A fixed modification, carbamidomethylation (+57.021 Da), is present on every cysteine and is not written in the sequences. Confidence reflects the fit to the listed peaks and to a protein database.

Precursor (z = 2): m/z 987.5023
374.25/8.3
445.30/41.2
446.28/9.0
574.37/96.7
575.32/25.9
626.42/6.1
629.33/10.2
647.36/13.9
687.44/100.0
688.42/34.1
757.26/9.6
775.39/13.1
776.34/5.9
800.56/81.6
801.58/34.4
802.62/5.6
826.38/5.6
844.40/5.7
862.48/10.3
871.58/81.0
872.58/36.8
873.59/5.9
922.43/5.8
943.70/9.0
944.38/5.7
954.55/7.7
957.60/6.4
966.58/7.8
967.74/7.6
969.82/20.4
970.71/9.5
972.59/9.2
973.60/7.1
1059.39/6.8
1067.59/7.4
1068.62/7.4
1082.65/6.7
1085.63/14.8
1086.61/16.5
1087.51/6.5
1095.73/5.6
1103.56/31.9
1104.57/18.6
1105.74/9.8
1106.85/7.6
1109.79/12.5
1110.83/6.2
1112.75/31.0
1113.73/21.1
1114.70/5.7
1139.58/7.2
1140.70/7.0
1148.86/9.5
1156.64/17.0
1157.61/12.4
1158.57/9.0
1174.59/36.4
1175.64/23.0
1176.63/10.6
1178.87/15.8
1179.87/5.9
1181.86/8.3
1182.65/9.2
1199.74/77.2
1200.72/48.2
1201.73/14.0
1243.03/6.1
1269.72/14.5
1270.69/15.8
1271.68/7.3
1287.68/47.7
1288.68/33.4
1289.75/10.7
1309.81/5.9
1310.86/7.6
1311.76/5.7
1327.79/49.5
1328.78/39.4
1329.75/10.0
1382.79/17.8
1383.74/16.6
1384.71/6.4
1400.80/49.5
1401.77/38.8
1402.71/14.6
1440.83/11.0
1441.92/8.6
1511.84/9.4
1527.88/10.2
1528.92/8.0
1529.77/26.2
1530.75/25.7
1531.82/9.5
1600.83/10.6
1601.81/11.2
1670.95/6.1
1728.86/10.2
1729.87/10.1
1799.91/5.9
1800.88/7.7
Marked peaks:
- y3 +QAR, 374.25
- y4 +A, 445.30
- y5 +E, 574.37
- y6 +L, 687.44
- y7 +L, 800.56
- y8 +A, 871.58
- y10 +QL, 1112.75
- y11 +S, 1199.74
- y12 +Q, 1327.79
- y13 +L, 1440.83
- y14 +S, 1527.88
- b6, 647.36
- b7 +Q, 775.39
- b8 +S, 862.48
- b10 +QL, 1103.56
- b11 +A, 1174.59
- b12 +L, 1287.68
- b13 +L, 1400.80
- b14 +E, 1529.77
- b15 +A, 1600.83
- b16 +Q, 1728.86
- b17 +A, 1799.91
- y9-H2O, 966.58
- y10-NH3, 1095.73
- y12-H2O, 1309.81
- y12-NH3, 1310.86
- b6-H2O, 629.33
- b8-H2O, 844.40
- b10-H2O, 1085.63
- b10-NH3, 1086.61
- b11-H2O, 1156.64
- b12-H2O, 1269.72
- b12-NH3, 1270.69
- b13-H2O, 1382.79
- b14-H2O, 1511.84
- y4 isotope, 446.28
- y5 isotope, 575.32
- y6 isotope, 688.42
- b7 isotope, 776.34
- y7 isotope, 801.58
- y8 isotope, 872.58
- b10-NH3 isotope, 1087.51
- b10 isotope, 1104.57
- y10 isotope, 1113.73
- b11 isotope, 1175.64
- y11 isotope, 1200.72
- b12-NH3 isotope, 1271.68
- b12 isotope, 1288.68
- y12-NH3 isotope, 1311.76
- y12 isotope, 1328.78
- b13 isotope, 1401.77
- y13 isotope, 1441.92
- y14 isotope, 1528.92
- b14 isotope, 1530.75
- b15 isotope, 1601.81
- b16 isotope, 1729.87
- b17 isotope, 1800.88
Putative peptide: GMEESLQSQLALLEAQAR, very strong, 99%
Modified residues: none; Elemental formula: C82H140N24O30S; Calculated monoisotopic mass: 1972.9888 Da; Species: Chlamydomonas reinhardtii; Measured neutral mass: 1972.990 Da; Order taken from the database: G1-E4, Q9-L10

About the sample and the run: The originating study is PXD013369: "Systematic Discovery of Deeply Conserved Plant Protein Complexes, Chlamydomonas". The sample comes from Chlamydomonas reinhardtii. Proteins were subjected to digestion with trypsin. Acquired with CID fragmentation. Fragment tolerance: 0.5 m/z.